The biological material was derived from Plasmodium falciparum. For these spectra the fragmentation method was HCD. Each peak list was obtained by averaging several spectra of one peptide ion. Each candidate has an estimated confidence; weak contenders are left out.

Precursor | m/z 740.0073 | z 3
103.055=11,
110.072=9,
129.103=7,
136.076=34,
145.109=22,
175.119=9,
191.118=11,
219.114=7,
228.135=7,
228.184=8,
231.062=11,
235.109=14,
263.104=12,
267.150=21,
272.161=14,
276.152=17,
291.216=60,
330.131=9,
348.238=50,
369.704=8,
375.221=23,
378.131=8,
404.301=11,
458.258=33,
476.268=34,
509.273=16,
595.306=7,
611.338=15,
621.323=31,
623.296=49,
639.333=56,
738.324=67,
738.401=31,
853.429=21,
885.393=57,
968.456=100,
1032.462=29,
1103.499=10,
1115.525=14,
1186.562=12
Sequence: (+144.10)-MVTYVDDFAFFDDC(+57.02)GK(+144.10) (very strong)
PTMs: an iTRAQ 4-plex tag on the N-terminus, carbamidomethylation on C14 and an iTRAQ 4-plex tag on K16
Molecular formula: C95[13C]6H144N20[15N]2O30S2
Intensity explained: 87%
Bond coverage: 14 of 15
Order not fixed by the main ion series: D13-C14
Matched peaks: 136.08: Imm-Y, 145.11: intact tag, 191.12: FA-CO internal, 219.11: FA internal, 231.06: DD internal, 235.11: DF-CO internal, 263.10: DF internal, 276.15: b1, 291.22: y1, 330.13: VDD internal, 348.24: y2, 375.22: b2, 378.13: DDF internal, 458.26: b3-H2O, 476.27: b3, 611.34: a4, 621.32: b4-H2O, 623.30: y4, 639.33: b4, 738.32: y5, 738.40: b5, 853.43: b6, 885.39: y6, 968.46: b7, 1032.46: y7, 1103.50: y8, 1115.53: b8, 1186.56: b9